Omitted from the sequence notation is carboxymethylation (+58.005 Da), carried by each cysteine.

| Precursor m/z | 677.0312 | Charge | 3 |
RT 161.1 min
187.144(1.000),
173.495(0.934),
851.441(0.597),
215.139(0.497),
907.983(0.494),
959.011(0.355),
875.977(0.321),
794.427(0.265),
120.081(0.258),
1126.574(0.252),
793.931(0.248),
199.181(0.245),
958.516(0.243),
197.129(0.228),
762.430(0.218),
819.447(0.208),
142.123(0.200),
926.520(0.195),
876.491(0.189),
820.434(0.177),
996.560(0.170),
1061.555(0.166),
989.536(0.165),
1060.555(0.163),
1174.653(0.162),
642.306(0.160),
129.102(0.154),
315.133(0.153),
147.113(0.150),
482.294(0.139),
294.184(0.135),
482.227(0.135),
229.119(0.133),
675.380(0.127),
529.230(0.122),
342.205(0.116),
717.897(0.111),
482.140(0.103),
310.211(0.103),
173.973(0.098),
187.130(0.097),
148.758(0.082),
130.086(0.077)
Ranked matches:
  ITLDAQDVLAHLVQM[Oxidation]AFK, probability 90%
Chemical formula: C91H149N23O27S
Theoretical neutral mass: 2028.0714 Da
Precursor mass error: +0.2 ppm
Intensity explained: 57%
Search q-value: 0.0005
Protein's organism: Homo sapiens
Peaks accounted for:
imm F 120.081
y(1)-H2O 129.102
y(1)-NH3 130.086
y(1) 147.113
a(2) 187.144
b(2)-H2O 197.129
b(2) 215.139
internal-LD 229.119
y(2) 294.184
b(3)-H2O 310.211
internal-DAQ 315.133
y(14)++ 793.931
y(14)++ iso1 794.427
y(15)-CH4SO++ 819.447
y(15)++ 851.441
y(16)++ 907.983
y(17)++ 958.516
y(17)++ iso1 959.011
y(8) 989.536
y(9) 1060.555
y(9) iso1 1061.555

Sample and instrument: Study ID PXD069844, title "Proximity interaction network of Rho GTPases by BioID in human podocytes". The biological source of the sample is Homo sapiens. Sample details: material: immortalized podocytes, streptavidin pulldown; treatment: BioID bait Rac1; genotype: wild type. The digestion used trypsin. MS instrument: Orbitrap Fusion.